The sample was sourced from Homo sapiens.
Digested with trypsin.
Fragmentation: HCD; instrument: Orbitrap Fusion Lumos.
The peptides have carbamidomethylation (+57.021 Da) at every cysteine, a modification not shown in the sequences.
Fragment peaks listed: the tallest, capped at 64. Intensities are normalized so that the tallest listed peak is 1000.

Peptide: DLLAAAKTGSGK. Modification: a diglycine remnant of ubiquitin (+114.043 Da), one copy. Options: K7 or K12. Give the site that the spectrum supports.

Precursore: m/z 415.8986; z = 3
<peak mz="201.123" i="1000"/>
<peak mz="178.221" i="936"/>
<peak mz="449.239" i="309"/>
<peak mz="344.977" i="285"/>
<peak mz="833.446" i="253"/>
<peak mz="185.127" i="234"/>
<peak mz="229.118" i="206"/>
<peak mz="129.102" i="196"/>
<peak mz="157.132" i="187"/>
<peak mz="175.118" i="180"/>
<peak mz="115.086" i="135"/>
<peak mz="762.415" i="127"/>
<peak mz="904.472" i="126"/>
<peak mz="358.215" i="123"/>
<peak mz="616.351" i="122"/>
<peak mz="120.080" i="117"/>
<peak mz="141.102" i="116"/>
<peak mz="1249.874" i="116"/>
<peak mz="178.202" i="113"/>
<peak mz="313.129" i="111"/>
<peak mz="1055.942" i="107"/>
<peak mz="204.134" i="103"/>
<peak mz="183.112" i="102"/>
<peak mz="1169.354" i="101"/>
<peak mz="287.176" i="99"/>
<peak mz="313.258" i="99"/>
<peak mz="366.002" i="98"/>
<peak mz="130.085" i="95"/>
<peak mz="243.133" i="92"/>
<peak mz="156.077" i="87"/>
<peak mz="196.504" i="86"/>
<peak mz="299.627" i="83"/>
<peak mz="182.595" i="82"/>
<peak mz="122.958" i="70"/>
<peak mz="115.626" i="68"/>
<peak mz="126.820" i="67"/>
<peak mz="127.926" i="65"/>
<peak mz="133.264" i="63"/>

Take y2 at 204.134 and y5 at 449.239: this evidence fits K7 and not K12. The site is K7, that is, DLLAAAK(+114.04)TGSGK.

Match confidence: 99%
Fragment annotation:
204.134 y2
449.239 y5
762.415 y7
833.446 y8
904.472 y9
229.118 b2
129.102 y1-18
130.085 y1-17
201.123 a2